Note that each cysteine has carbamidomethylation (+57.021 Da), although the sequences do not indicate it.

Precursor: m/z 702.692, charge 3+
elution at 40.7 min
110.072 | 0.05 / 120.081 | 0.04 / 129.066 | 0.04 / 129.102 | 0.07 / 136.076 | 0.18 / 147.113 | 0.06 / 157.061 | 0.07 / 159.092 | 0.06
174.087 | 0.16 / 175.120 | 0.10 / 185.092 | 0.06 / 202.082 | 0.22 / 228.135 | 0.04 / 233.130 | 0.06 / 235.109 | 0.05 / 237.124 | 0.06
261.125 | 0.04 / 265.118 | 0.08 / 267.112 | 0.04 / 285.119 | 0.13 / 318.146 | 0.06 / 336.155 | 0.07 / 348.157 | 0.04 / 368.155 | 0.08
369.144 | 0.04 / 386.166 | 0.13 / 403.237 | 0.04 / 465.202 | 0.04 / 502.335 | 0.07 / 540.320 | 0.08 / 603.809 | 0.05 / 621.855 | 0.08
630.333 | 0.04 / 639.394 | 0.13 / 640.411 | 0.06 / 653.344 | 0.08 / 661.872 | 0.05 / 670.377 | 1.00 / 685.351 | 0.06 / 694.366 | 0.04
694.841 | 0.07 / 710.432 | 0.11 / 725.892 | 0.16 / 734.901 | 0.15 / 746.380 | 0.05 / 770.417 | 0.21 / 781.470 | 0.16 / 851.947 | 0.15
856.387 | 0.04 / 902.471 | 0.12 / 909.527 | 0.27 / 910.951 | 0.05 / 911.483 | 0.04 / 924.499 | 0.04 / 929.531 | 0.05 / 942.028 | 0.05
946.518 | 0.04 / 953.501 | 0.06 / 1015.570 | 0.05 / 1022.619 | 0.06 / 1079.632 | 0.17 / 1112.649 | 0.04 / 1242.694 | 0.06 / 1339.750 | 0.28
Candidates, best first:
#1 NSTTYAEPYGIQAAHTLIR 99%
Modifications: none
Chemical formula: C93H144N26O30
Share of listed intensity explained: 74%
Residues the ladder does not order: N1-S2, T16-I18
Fragment annotation:
110.072,Imm-H
136.076,Imm-Y
174.087,a_2
175.120,y_1
202.082,b_2
233.130,internal-PY-CO
235.109,internal-YA
237.124,internal-TY-CO
261.125,internal-PY
265.118,internal-TY
285.119,b_3-H2O
318.146,internal-PYG
336.155,internal-TYA
386.166,b_4-H2O
465.202,internal-TYAE
502.335,y_4
540.320,y_10^2
621.855,y_11^2
639.394,y_5
670.377,y_12^2
710.432,y_6
725.892,y_13-H2O^2
734.901,y_13^2
770.417,y_14^2
781.470,y_7
851.947,y_15^2
902.471,y_16^2
909.527,y_8
1022.619,y_9
1079.632,y_10
1242.694,y_11
1339.750,y_12

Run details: Species: Scophthalmus maximus. The sample: material: liver lipid droplets; time: 48 hours post-injection; treatment: PBS injection (control). Cleavage enzyme: trypsin. Instrument: Q Exactive HF; fragmentation: HCD.